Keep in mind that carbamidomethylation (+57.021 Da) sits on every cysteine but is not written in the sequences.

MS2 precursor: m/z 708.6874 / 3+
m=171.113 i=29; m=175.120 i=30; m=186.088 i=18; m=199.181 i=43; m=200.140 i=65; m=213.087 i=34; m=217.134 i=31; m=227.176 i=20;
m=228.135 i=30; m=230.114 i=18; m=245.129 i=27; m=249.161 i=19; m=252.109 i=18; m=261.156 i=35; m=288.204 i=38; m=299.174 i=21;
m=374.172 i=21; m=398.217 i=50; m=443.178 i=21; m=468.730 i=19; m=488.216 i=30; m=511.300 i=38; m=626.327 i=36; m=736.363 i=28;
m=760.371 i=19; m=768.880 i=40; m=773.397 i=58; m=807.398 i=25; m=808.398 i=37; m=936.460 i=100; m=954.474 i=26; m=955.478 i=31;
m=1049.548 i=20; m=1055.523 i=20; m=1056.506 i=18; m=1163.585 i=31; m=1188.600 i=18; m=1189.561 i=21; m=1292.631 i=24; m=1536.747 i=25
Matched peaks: 171.113 (b_2); 186.088 (int GQ); 200.140 (int NI-CO); 217.134 (int PF-CO); 228.135 (int NI); 230.114 (int QT); 245.129 (int PF); 252.109 (int HN); 261.156 (y_2); 299.174 (b_3); 374.172 (int PFE); 398.217 (y_3); 468.730 (y_7²⁺); 488.216 (int PFEN); 511.300 (y_4); 626.327 (y_5); 760.371 (y_12-NH3²⁺); 768.880 (y_12²⁺); 773.397 (y_6); 936.460 (y_7); 1049.548 (y_8); 1163.585 (y_9); 1188.600 (b_11); 1292.631 (y_10); 1536.747 (y_12)
Sequences that fit:
  LGQTSTPFENIYFDIHNK | 0.99
Calculated mass: 2123.0324 Da
Backbone bonds with an ion: 12 of 17
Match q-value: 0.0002
Stretches of unproven order: L1-G2, T4-T6, P7-F8, N17-K18

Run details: The sample: organism: Plasmodium falciparum; strain: NF54; extract: streptavidin pull-down of biotinylated proteins; method: nanoLC-MS/MS Orbitrap Exploris 480 DDA positive mode. Protease for the digest: trypsin. Method used for fragmentation: HCD.